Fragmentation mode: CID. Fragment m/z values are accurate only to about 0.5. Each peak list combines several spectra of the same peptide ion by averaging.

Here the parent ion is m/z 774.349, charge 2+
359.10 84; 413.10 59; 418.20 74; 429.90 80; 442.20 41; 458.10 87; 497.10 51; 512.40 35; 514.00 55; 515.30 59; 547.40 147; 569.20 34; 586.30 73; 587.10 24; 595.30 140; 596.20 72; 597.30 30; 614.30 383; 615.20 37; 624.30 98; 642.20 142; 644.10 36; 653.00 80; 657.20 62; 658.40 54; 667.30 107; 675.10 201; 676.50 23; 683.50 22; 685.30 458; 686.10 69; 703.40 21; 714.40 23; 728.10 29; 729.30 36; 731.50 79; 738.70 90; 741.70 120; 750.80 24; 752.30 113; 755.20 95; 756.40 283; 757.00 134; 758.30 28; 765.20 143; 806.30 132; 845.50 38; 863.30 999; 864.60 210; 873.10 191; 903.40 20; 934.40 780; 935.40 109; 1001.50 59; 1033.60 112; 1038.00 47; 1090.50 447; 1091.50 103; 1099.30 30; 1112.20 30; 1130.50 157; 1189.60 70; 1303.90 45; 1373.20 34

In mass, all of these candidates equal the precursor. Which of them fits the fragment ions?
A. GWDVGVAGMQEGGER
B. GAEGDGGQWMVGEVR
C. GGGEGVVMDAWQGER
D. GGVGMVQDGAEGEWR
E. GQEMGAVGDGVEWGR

A

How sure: near certain
Interpreted peaks: y4 418.20 | y5 547.40 | y7 806.30 | y8 863.30 | y9 934.40 | y10 1033.60 | y11 1090.50 | y12 1189.60 | y12^2 595.30 | y13^2 653.00 | b3 359.10 | b4 458.10 | b5 515.30 | b6 614.30 | b7 685.30 | b10 1001.50 | b11 1130.50 | b7-H2O 667.30 | a6 586.30 | a8 714.40 | parent-H2O^2 765.20 | b6 isotope 615.20 | y9 isotope 935.40 | y11 isotope 1091.50